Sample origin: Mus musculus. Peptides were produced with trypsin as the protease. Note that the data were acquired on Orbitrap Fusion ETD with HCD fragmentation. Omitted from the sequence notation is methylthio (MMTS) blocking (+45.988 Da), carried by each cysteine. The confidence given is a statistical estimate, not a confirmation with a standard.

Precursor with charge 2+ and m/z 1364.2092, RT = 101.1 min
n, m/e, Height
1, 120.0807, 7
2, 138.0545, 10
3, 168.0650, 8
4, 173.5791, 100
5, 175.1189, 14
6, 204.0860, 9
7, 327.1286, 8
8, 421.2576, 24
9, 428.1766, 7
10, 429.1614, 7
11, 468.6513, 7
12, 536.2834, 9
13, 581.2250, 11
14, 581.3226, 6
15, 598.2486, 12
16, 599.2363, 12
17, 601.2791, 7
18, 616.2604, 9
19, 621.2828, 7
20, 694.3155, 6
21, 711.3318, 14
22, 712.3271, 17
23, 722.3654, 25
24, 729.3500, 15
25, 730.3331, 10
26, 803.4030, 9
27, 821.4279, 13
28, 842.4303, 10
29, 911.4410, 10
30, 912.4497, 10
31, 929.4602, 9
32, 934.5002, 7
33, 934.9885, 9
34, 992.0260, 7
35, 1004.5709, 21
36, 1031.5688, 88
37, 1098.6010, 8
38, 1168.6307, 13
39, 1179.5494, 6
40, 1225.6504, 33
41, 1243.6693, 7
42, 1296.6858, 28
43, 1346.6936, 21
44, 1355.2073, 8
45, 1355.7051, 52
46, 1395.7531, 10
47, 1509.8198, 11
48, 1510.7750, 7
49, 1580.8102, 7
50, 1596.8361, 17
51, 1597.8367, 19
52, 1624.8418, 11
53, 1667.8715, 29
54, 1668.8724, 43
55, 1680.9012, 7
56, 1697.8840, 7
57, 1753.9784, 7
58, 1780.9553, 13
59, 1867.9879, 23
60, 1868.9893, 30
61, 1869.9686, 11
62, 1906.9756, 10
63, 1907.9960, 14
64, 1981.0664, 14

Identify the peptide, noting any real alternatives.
{"QDTTSTIISIASNVAGHPLVWDFVR": "99%"}

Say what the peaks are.
1031.57 y8, 1355.71 prec-NH3^2, 1668.87 y15 isotope, 1225.65 y10, 1868.99 y17 isotope, 1667.87 y15, 1296.69 y11, 722.37 y5, 421.26 y3, 1867.99 y17, 1597.84 y14 isotope, 1596.84 y14, 729.35 b7-H2O, 175.12 y1, 1981.07 y18, 821.43 y6, 1168.63 y9, 1780.96 y16, 1906.98 b19, 730.33 b7-NH3, 1395.75 y12, 842.43 b8-H2O, 536.28 y4, 929.46 b9-H2O, 616.26 b6-H2O, 1355.21 prec-H2O^2, 327.13 b3-H2O, 428.18 b4-H2O, 429.16 b4-NH3, 120.08 imm(F)